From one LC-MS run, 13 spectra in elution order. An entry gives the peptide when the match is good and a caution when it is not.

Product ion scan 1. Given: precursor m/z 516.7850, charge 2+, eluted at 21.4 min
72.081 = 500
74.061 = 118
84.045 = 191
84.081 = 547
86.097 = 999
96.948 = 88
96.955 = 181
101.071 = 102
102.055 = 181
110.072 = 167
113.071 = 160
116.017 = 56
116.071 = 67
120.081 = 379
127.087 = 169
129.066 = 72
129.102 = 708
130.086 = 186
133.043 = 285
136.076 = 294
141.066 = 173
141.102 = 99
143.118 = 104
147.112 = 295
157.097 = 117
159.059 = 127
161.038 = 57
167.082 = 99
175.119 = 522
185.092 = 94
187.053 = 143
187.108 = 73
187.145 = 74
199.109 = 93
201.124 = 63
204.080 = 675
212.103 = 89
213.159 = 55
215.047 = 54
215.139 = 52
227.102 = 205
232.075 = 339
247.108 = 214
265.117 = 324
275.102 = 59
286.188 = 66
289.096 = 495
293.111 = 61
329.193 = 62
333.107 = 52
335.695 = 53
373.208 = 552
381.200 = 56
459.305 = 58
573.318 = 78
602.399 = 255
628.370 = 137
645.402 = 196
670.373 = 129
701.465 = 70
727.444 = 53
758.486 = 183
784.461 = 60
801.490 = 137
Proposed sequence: C[Carbamidomethyl]AGVSVLK[Carbamyl]R (confidence 0.90)
Mods: carbamidomethylation on C1 and carbamylation on K8
Mass error: +0.8 ppm
Matched intensity: 36%
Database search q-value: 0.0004
Explained peaks: {"y1": 175.119, "y3": 459.305, "y5": 645.402, "y7": 801.490, "b2": 232.075, "b3": 289.096, "y2-17": 329.193, "y5-17": 628.370, "y6-17": 727.444, "y7-17": 784.461, "a1": 133.043, "a2": 204.080, "immonium V": 72.081, "immonium L/I": 86.097}

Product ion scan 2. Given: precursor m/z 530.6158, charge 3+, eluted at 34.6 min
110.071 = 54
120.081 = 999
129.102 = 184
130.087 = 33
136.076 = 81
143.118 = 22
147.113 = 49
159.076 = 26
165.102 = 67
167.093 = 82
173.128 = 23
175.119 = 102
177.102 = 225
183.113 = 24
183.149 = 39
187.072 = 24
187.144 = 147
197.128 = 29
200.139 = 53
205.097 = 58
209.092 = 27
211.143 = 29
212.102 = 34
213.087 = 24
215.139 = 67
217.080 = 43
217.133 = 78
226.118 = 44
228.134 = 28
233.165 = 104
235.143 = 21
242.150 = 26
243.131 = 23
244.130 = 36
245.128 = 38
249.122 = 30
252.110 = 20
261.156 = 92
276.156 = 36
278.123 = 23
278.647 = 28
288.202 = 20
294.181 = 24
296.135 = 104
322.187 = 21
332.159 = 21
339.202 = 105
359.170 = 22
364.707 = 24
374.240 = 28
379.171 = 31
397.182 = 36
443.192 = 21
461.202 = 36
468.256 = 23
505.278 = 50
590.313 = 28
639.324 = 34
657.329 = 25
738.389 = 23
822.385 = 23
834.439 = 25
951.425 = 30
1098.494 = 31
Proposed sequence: [Carbamidomethyl]-FITHTVPFSEINK (confidence 0.70)
Explained peaks: {"y1": 147.113, "y2": 261.156, "y3": 374.240, "y5": 590.313, "y7": 834.439, "b1": 205.097, "b4^2+": 278.647, "b5": 657.329, "y1-18": 129.102, "y1-17": 130.087, "y2-17": 244.130, "b5-18": 639.324, "b6-18": 738.389, "a1": 177.102, "internal-IT-28": 187.144, "internal-VP": 197.128, "internal-IN-28": 200.139, "internal-IT": 215.139, "internal-SE": 217.080, "internal-PF-28": 217.133, "internal-IN": 228.134, "internal-PF": 245.128, "internal-PFS": 332.159, "internal-PFSE": 461.202, "immonium H": 110.071, "immonium F": 120.081}

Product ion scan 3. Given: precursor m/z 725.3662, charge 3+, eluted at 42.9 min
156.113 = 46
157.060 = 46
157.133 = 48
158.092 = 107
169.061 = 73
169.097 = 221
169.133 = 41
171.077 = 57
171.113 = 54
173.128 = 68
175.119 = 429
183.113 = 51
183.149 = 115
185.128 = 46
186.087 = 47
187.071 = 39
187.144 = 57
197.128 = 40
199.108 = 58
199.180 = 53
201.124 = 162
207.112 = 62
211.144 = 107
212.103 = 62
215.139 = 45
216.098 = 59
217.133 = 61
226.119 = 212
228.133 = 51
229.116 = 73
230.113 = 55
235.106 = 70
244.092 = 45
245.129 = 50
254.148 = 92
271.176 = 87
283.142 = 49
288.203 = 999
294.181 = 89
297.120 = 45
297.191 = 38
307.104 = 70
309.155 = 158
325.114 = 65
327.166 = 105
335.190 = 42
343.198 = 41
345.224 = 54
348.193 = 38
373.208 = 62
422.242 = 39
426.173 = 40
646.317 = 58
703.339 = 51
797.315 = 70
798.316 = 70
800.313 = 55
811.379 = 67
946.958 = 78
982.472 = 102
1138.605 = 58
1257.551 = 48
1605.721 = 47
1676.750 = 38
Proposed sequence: LPAGTIAYLANRDDNE[Carbamidomethyl]DLR (confidence 0.10); or LPAGTIAYLANRDD[Carbamidomethyl]NEDLR (confidence 0.10); or LPAGTIAYLANRD[Carbamidomethyl]DNEDLR (confidence 0.10); or LPAGTIAYLANRDDNED[Carbamidomethyl]LR (confidence 0.10)
Explained peaks, assuming the first: {"y1": 175.119, "y2": 288.203, "y5": 703.339, "y13^2+": 811.379, "y16^2+": 946.958, "y17^2+": 982.472, "b2": 211.144, "y1-17": 158.092, "y2-17": 271.176, "y10-17": 1257.551, "b5-18": 422.242, "a2": 183.149, "internal-AGT-18": 212.103, "internal-PAG": 226.119, "internal-AGT": 230.113, "internal-PAGT": 327.166, "internal-AGTI": 343.198, "internal-IAY": 348.193}

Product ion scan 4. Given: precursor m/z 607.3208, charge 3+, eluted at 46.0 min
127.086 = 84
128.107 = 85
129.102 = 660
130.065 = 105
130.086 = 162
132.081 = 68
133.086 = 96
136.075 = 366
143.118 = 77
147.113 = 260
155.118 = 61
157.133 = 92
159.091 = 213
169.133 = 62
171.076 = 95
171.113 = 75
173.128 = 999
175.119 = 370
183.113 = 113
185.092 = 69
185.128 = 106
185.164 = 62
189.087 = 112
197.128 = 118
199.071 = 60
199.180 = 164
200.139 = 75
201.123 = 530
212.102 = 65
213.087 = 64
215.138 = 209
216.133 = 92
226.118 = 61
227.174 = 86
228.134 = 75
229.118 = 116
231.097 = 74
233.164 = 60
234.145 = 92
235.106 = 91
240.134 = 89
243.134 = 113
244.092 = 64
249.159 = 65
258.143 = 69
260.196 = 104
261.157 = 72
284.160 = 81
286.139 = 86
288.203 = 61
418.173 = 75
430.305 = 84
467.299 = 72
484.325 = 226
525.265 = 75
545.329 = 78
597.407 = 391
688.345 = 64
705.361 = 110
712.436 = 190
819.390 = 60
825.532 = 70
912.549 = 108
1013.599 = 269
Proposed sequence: SKIETELSNIC[Carbamidomethyl]N[Deamidated]GILK (confidence 0.90)
Mods: carbamidomethylation on C11 and deamidation on N12
Mass error: +0.5 ppm
Matched intensity: 18%
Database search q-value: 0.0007
Explained peaks: {"y1": 147.113, "y2": 260.196, "y4": 430.305, "y5": 545.329, "y6": 705.361, "b2": 216.133, "b6": 688.345, "y1-18": 129.102, "y1-17": 130.086}

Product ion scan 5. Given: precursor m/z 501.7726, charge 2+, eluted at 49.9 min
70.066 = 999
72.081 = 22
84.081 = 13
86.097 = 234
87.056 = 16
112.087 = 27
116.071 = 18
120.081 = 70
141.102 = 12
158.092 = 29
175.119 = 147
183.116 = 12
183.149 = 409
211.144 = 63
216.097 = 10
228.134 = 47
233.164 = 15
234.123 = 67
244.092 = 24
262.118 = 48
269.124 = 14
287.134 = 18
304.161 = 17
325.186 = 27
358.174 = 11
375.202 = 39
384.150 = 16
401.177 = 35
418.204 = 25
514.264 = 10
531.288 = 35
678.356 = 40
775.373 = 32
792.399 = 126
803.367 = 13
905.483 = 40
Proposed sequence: PINFLNER (confidence 0.99)
Mods: none
Mass error: +1.2 ppm
Matched intensity: 95%
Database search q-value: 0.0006
Explained peaks: {"y1": 175.119, "y2": 304.161, "y3": 418.204, "y4": 531.288, "y5": 678.356, "y6": 792.399, "y7": 905.483, "b2": 211.144, "b3": 325.186, "y1-17": 158.092, "y2-17": 287.134, "y3-17": 401.177, "y4-17": 514.264, "y6-17": 775.373, "a2": 183.149, "internal-NE-28": 216.097, "internal-IN": 228.134, "internal-NF-28": 234.123, "internal-NE": 244.092, "internal-NF": 262.118, "internal-INF": 375.202, "immonium P": 70.066, "immonium L/I": 86.097, "immonium N": 87.056, "immonium R-17": 112.087, "immonium F": 120.081}

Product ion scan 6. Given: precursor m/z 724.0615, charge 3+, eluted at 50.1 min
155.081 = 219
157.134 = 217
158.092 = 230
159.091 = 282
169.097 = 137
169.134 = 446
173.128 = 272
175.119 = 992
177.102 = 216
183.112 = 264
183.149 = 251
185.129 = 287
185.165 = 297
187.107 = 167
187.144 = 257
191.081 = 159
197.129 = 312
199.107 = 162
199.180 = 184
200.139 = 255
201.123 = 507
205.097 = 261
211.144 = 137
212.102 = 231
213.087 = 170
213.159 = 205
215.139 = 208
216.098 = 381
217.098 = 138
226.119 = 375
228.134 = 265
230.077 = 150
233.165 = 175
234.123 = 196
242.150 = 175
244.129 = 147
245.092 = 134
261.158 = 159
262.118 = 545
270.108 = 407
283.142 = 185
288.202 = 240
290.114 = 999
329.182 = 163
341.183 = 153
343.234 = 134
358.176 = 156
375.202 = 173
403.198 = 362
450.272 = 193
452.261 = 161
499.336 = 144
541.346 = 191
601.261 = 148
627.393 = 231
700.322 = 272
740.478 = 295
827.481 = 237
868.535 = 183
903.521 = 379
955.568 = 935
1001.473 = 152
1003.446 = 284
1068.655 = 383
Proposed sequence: [Formyl]-NFLAGDKDNVISQIQRPVK (confidence 0.60); or NFLAGDK[Formyl]DNVISQIQRPVK (confidence 0.05)
Explained peaks, assuming the first: {"y3": 343.234, "y4": 499.336, "y5": 627.393, "y6": 740.478, "y7": 868.535, "y8": 955.568, "y9": 1068.655, "b2": 290.114, "b3": 403.198, "b9": 1003.446, "a2": 262.118, "a3": 375.202, "internal-LAG": 242.150, "internal-ISQ": 329.182}

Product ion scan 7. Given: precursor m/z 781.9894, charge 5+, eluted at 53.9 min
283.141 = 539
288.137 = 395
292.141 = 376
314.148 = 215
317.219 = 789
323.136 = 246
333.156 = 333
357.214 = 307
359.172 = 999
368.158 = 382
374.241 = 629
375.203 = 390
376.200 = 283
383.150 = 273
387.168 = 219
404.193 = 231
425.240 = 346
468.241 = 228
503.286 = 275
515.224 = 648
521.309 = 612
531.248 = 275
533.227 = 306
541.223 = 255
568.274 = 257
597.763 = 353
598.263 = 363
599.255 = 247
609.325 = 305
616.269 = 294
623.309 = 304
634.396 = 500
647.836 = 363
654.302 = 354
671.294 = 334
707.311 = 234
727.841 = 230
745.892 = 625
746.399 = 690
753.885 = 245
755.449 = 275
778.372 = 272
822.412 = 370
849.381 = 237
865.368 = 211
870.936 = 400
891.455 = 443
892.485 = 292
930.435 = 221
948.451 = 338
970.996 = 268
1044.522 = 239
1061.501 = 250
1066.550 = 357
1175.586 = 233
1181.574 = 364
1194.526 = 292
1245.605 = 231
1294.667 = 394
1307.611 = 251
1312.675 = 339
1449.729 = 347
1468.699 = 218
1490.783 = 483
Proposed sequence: DAANFTSQVIIM[Oxidation]NHPGQIGNGYAPVLDC[Propionamide]HTSHIAVK (confidence 0.25); or DAANFTSQVIIMNHP[Oxidation]GQIGNGYAPVLDC[Propionamide]HTSHIAVK (confidence 0.05)
Explained peaks, assuming the first: {"y3": 317.219, "y7": 755.449, "y8": 892.485, "y9": 1066.550, "y10": 1181.574, "y11": 1294.667, "y11^2+": 647.836, "y13": 1490.783, "y13^2+": 745.892, "y16^2+": 891.455, "b7": 707.311, "b12": 1307.611, "precursor-18^5+": 778.372, "internal-PGQ": 283.141, "internal-HPG": 292.141, "internal-ANF": 333.156, "internal-AANF": 404.193, "internal-PVLD": 425.240, "y13^2+ M+1": 746.399}

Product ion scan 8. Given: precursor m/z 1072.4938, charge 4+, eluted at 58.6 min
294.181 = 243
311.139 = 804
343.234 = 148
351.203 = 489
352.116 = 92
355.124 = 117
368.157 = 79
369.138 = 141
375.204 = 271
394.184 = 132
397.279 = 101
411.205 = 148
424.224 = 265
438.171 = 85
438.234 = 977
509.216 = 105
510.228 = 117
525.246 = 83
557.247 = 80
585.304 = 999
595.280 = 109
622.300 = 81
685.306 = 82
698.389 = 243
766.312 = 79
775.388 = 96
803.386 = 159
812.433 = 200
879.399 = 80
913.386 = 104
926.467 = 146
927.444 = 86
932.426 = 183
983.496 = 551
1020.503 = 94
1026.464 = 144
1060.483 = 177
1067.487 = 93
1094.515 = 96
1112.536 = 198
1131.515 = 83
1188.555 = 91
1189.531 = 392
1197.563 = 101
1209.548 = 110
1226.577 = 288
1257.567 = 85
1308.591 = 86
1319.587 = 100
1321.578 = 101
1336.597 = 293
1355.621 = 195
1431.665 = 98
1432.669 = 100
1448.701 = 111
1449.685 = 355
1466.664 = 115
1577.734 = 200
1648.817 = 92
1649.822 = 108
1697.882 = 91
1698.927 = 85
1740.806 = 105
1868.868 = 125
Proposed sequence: unidentified

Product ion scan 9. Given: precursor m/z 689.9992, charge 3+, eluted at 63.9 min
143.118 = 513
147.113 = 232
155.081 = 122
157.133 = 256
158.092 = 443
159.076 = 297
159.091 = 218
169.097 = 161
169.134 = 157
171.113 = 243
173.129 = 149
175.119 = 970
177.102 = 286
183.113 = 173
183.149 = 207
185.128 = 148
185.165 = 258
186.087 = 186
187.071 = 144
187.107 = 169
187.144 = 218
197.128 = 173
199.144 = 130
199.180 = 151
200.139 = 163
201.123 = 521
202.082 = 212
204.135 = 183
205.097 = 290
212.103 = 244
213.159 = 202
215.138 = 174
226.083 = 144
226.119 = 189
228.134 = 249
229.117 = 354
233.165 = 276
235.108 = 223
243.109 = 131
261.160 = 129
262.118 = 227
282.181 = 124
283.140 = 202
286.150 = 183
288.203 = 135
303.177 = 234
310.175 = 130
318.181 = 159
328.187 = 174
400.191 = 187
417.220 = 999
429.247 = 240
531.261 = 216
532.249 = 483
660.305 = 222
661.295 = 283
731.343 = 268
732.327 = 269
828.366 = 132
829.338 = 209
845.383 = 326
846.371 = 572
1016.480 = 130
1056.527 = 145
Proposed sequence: ASSNLDLFGFGINAEN[Deamidated]NQR (confidence 0.85); or ASSNLDLFGFGIN[Deamidated]AENNQR (confidence 0.10); or ASSNLDLFGFGINAENN[Deamidated]QR (confidence 0.05)
Mods: deamidation on N16
Mass error: +4.8 ppm
Matched intensity: 36%
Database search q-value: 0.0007
Explained peaks, assuming the first: {"y1": 175.119, "y2": 303.177, "y3": 417.220, "y4": 532.249, "y5": 661.295, "y6": 732.327, "y7": 846.371, "y9": 1016.480, "b2": 159.076, "y1-17": 158.092, "y2-17": 286.150, "y3-17": 400.191, "y7-18": 828.366, "y7-17": 829.338, "internal-GFG": 262.118, "internal-LFG": 318.181}

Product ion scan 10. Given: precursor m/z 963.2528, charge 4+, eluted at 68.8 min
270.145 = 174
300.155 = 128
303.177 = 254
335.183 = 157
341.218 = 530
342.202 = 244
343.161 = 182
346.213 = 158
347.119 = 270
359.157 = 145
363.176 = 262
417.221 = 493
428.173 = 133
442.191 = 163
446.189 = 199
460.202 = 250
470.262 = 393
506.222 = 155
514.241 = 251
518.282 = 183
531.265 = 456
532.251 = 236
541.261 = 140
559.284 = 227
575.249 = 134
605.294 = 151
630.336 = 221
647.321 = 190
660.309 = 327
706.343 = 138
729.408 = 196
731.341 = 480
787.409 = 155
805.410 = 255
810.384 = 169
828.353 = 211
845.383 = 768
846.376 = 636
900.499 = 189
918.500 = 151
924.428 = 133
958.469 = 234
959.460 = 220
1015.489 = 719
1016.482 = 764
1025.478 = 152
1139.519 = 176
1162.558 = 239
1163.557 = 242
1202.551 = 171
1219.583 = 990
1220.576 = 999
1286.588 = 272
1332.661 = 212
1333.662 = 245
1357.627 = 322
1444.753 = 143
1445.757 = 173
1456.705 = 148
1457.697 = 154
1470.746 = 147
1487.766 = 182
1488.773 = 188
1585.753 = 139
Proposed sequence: LSSGDVFVIPAGHPVAVK[Carbamyl]ASSNLDLLGFGINAENNQR (confidence 0.35)
Explained peaks: {"y2": 303.177, "y3": 417.221, "y4": 531.265, "y5": 660.309, "y6": 731.341, "y7": 845.383, "y8": 958.469, "y9": 1015.489, "y10": 1162.558, "y11": 1219.583, "y12": 1332.661, "y13": 1445.757, "b5": 460.202, "b7": 706.343, "b8": 805.410, "b9": 918.500, "b19^3+": 630.336, "y4-17": 514.241, "y7-17": 828.353, "y11-17": 1202.551, "b3-18": 270.145, "b5-18": 442.191, "b6-18": 541.261, "b8-18": 787.409, "internal-LDL": 342.202, "internal-NLD": 343.161, "internal-VFV": 346.213, "internal-SSGD": 347.119, "internal-SGDV": 359.157, "internal-PAGH": 363.176, "y10 M+1": 1163.557, "y11 M+1": 1220.576, "y12 M+1": 1333.662}

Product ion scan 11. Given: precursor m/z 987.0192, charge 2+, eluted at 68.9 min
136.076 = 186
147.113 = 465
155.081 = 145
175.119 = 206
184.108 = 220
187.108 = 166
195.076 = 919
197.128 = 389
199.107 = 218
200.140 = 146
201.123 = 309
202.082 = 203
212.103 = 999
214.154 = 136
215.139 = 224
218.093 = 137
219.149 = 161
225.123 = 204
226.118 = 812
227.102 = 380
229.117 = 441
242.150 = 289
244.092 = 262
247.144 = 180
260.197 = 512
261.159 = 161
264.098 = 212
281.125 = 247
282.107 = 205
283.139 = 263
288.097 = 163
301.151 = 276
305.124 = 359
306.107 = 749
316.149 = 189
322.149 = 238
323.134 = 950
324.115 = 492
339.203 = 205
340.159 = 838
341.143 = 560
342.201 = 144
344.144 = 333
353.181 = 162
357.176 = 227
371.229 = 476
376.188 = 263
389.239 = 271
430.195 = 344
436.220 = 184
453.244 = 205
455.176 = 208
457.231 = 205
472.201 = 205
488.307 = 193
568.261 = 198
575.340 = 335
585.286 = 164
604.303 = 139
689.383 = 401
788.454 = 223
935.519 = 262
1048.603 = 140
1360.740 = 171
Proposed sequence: NPQLQDLDIFVNSVEIK selected as M+1 (confidence 0.55); or NPQLQ[Deamidated]DLDIFVNSVEIK (confidence 0.30)
Explained peaks, assuming the first: {"y1": 147.113, "y2": 260.197, "y3": 389.239, "y4": 488.307, "y5": 575.340, "y6": 689.383, "y7": 788.454, "y8": 935.519, "y9": 1048.603, "b2": 212.103, "b3": 340.159, "b4": 453.244, "y3-18": 371.229, "b2-17": 195.076, "b3-18": 322.149, "b3-17": 323.134, "b4-17": 436.220, "a2": 184.108, "internal-VNS-18": 283.139, "internal-VNS": 301.151, "internal-SVE": 316.149, "internal-PQL": 339.203, "internal-LDI": 342.201, "internal-DLD": 344.144, "internal-LQD": 357.176, "internal-DIF": 376.188, "internal-NSVE": 430.195, "internal-DLDI": 457.231, "internal-QDLD": 472.201}

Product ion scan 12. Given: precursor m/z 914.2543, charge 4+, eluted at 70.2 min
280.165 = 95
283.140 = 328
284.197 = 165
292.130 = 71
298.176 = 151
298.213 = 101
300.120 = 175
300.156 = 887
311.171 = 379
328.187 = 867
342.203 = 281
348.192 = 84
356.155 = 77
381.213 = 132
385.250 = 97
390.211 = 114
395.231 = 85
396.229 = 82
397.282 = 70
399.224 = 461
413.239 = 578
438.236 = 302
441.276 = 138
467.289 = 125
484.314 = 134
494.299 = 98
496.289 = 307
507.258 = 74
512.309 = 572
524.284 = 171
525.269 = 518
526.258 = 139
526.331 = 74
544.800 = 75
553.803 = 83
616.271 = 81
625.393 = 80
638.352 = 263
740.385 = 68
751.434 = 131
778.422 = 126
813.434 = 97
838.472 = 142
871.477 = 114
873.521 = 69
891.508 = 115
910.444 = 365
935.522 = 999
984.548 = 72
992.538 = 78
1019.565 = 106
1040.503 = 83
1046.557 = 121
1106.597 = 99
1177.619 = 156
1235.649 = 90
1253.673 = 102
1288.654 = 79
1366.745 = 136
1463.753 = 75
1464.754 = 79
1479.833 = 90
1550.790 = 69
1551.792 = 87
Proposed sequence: VLDLVIPVNRPGEPQSFLLSGNQNQPSILSGFSK selected as M+3 (confidence 0.75)
Explained peaks: {"y3": 381.213, "y4": 438.236, "y5": 525.269, "y6": 638.352, "y7": 751.434, "y8": 838.472, "y9": 935.522, "y11": 1177.619, "b3": 328.187, "b4": 441.276, "y5-18": 507.258, "y10-17": 1046.557, "y12-17": 1288.654, "internal-PSI-18": 280.165, "internal-SGF": 292.130, "internal-PSI": 298.176, "internal-PVN": 311.171, "internal-LDL": 342.203, "internal-SFL": 348.192}

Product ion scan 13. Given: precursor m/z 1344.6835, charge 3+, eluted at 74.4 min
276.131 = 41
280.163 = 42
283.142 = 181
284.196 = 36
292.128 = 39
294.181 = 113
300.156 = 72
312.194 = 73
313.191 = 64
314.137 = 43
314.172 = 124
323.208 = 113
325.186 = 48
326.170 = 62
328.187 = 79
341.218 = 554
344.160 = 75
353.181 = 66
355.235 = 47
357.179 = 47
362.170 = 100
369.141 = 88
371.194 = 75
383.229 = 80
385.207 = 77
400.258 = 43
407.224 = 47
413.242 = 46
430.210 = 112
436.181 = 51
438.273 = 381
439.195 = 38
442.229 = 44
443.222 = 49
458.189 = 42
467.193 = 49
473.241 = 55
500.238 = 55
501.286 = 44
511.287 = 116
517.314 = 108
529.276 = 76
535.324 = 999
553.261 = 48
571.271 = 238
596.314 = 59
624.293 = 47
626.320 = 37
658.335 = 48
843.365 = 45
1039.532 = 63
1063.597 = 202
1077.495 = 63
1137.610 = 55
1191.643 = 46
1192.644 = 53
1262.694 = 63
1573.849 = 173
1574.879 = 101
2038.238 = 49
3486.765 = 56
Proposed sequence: AIEAEGIPYTYVSSNYFAGYFLPTLAQPGQFVPPPPK selected as M+2 (confidence 0.85)
Mods: none
Matched intensity: 69%
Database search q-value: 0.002
Explained peaks: {"y3": 341.218, "y4": 438.273, "y5": 535.324, "y10": 1063.597, "y11": 1191.643, "y12": 1262.694, "y15": 1573.849, "b3": 314.172, "b4": 385.207, "b6": 571.271, "y3-18": 323.208, "b6-18": 553.261, "internal-QPG": 283.142, "internal-AGY": 292.128, "internal-VPP": 294.181, "internal-EGI": 300.156, "internal-LPT": 312.194, "internal-PYT-18": 344.160, "internal-PYT": 362.170, "internal-AEGI": 371.194, "internal-PTLA": 383.229, "internal-PGQF": 430.210, "internal-YFAG": 439.195, "internal-PTLAQ": 511.287, "internal-PGQFV": 529.276, "y11 M+1": 1192.644}

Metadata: For digestion, trypsin was used. How were the ions fragmented? By HCD.